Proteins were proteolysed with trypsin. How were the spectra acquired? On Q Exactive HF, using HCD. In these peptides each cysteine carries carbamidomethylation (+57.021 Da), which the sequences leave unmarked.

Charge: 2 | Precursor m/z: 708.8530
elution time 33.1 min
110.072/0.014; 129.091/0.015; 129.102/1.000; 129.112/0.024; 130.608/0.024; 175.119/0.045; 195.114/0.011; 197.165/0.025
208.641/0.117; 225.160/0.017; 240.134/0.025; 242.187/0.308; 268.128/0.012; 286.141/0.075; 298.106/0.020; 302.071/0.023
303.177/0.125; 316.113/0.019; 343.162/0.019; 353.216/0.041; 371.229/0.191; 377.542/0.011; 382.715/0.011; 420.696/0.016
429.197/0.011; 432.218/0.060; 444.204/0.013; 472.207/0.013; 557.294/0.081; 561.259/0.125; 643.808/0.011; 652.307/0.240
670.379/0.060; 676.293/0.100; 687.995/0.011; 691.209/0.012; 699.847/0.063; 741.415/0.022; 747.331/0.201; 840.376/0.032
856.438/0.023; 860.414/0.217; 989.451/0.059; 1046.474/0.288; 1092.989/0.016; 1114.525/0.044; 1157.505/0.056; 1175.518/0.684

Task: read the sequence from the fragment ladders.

Neutral mass 1415.691 Da (precursor m/z 708.8530, 2+).

y series | from C-terminus | start H2O + H+ (19.018):
y1 175.119: +156.101 = R
y2 303.177: +128.058 = Q
y3 432.218: +129.041 = E
y4 561.259: +129.041 = E
y5 676.293: +115.034 = D
y6 747.331: +71.038 = A
y7 860.414: +113.083 = L/I
y8 989.451: +129.037 = E
y9 1046.474: +57.023 = G
y10 1175.518: +129.044 = E
The last y ion falls 241.18 short of MH+, which corresponds to a gap, perhaps K + L/I

Reading from the N-terminal end, the b series starts at a proton (1.007):
b2 242.187: +241.180 = a gap, perhaps K + L/I
b3 371.229: +129.042 = E
b? 557.294: +186.065 = a gap, perhaps W, or A + D, or E + G
b? 670.379: +113.085 = L/I
b? 741.415: +71.036 = A
b? 856.438: +115.023 = D
b? 1114.525: +258.087 = maybe E + E
From the last b ion to the whole peptide (MH+ - H2O): 284.16 = a gap, perhaps Q + R

The steps fix {241.180}EGELADEEQR, where a mass stands for residues that they leave open. Mass does not tell L from I, so L stands for either.

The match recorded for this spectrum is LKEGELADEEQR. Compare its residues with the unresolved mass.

LK accounts for the 241.180 gap (calc. 241.179).
Whole peptide: calculated 1415.689 Da, measured 1415.691.

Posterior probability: 99%
Assignments: y1 (175.119) | y2 (303.177) | y3 (432.218) | y4 (561.259) | y5 (676.293) | y6 (747.331) | y7 (860.414) | y8 (989.451) | y9 (1046.474) | y10 (1175.518) | y11²⁺ (652.307) | b2 (242.187) | b3 (371.229) | b5 (557.294) | b6 (670.379) | b7 (741.415) | b8 (856.438) | b10 (1114.525) | y10-H2O (1157.505) | b2-NH3 (225.160) | b3-H2O (353.216) | p-H2O²⁺ (699.847) | internal EGE-H2O (298.106) | internal EGE (316.113) | internal EGEL (429.197) | imm R (129.112)